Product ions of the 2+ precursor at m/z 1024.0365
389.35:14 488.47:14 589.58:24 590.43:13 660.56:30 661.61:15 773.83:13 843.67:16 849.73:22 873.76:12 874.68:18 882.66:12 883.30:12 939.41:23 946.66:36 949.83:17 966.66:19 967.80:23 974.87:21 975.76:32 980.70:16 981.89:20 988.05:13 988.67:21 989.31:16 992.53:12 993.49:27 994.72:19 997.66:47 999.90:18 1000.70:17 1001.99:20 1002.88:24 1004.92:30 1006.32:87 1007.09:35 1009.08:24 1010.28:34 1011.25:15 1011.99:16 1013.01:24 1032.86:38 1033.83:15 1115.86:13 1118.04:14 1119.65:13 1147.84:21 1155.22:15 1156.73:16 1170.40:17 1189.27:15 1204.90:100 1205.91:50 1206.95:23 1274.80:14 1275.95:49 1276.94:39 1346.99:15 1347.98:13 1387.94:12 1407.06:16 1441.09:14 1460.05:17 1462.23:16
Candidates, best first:
* VAISTNDAAGDGTTLATVLTR: confident
Calculated mass: 2046.0593 Da
Matched intensity: 44%
Bonds covered: 14 of 20
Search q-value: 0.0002
Neutral mass: 2046.058 Da
Residues whose order the peaks leave open: I3-D7, L19-R21
Peak identities: y12 1204.90, y12 13C 1205.91, y13 1275.95, b11-H2O 997.66, y13 13C 1276.94, y10 1032.86, y9 975.76, y6 660.56, y5 589.58, y19 2+ 939.41, y20 2+ 974.87, y11 1147.84, y8 874.68, b9 843.67, b13-NH3 1156.73, y14 1346.99, y6 13C 661.61, y10 13C 1033.83, b14 1274.80, y4 488.47, y3 389.35, y14 13C 1347.98, b15 1387.94, b10-H2O or y18 2+ 882.66

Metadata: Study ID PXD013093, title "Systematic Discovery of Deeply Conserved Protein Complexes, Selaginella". Taxonomy: Selaginella moellendorffii. Digestion of the proteins employed trypsin. MS instrument: Orbitrap Fusion Lumos. Low-resolution MS/MS; allow 0.5 m/z on fragment masses.